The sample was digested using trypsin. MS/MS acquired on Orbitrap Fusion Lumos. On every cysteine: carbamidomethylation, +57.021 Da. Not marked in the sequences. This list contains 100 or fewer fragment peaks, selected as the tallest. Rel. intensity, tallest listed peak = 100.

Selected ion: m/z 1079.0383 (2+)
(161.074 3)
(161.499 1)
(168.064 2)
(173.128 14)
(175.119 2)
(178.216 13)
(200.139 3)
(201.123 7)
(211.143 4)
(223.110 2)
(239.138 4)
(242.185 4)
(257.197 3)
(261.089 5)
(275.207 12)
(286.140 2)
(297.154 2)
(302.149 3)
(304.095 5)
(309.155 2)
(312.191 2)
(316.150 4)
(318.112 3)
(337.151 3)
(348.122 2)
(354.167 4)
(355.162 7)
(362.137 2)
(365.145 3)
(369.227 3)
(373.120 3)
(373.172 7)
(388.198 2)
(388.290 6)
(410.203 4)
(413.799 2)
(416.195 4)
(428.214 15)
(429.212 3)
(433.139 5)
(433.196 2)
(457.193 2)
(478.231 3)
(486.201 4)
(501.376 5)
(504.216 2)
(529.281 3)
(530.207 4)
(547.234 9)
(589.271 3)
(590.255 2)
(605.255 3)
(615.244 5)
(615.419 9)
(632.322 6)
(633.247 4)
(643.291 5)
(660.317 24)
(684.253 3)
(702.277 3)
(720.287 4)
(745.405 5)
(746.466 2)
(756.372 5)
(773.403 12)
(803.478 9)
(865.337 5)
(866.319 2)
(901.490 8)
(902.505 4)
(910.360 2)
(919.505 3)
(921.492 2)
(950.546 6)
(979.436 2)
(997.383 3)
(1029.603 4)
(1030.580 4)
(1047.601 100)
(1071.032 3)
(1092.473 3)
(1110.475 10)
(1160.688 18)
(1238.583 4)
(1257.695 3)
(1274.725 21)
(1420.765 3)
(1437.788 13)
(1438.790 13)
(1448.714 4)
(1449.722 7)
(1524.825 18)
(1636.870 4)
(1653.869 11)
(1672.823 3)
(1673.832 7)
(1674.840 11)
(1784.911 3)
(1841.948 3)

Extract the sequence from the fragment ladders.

For the precursor at m/z 1079.0383 in charge state 2+, the neutral mass is 2156.062 Da.

y ladder (C-terminus first), start = water + proton (19.018):
y2 275.207: +256.189 = maybe K + K
y3 388.290: +113.083 = L/I
y4 501.376: +113.086 = L/I
y5 615.419: +114.043 = N
y6 746.466: +131.047 = M
y7 803.478: +57.012 = G
y8 950.546: +147.068 = F
y9 1047.601: +97.055 = P
y10 1160.688: +113.087 = L/I
y11 1274.725: +114.037 = N
y12 1437.788: +163.063 = Y
y13 1524.825: +87.037 = S
y14 1653.869: +129.044 = E
y15 1784.911: +131.042 = M
y16 1841.948: +57.037 = G
Interval from the last y ion to the full peptide (MH+): 315.12 = tentatively E + W, order unknown

Stepping through the b ions from the N-terminus, beginning from a proton (1.007):
b2 201.123: +200.116 = tentatively L/I + S, or T + V, order unknown
b3 316.150: +115.027 = D
b4 373.172: +57.022 = G
b5 504.216: +131.044 = M
b6 633.247: +129.031 = E
b7 720.287: +87.040 = S
b9 997.383: +277.096 = tentatively N + Y, order unknown
b10 1110.475: +113.092 = L/I

These steps get as far as (200.116 Da)DGMESYNLPFGMNLL(256.189 Da), leaving the gaps open. Any L could be I.

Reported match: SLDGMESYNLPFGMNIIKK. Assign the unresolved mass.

- SL: calculated 200.116, observed 200.116
- KK: calculated 256.190, observed 256.189
The peptide's calculated mass is 2156.065 Da.

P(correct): 99%
Interpreted peaks: {"173.128": "a2", "201.123": "b2", "211.143": "int LP", "242.185": "int IK", "257.197": "y2-H2O", "261.089": "int ME", "275.207": "y2", "286.140": "int LDG", "302.149": "int PFG", "304.095": "int DGM", "316.150": "b3", "318.112": "int GME", "348.122": "int MES", "355.162": "b4-H2O", "365.145": "int SYN", "373.172": "b4", "388.290": "y3", "416.195": "int GMNI", "433.139": "int DGME", "478.231": "int SYNL", "486.201": "b5-H2O", "501.376": "y4", "504.216": "b5", "547.234": "int PFGMN", "605.255": "a6", "615.244": "b6-H2O", "615.419": "y5", "633.247": "b6", "660.317": "int PFGMNI", "702.277": "b7-H2O", "720.287": "b7", "746.466": "y6", "803.478": "y7", "865.337": "b8-H2O", "950.546": "y8", "997.383": "b9", "1030.580": "y9-NH3", "1047.601": "y9", "1092.473": "b10-H2O", "1110.475": "b10", "1160.688": "y10", "1257.695": "y11-NH3", "1274.725": "y11", "1420.765": "y12-NH3", "1437.788": "y12", "1438.790": "y12 M+1", "1524.825": "y13", "1653.869": "y14", "1784.911": "y15", "1841.948": "y16"}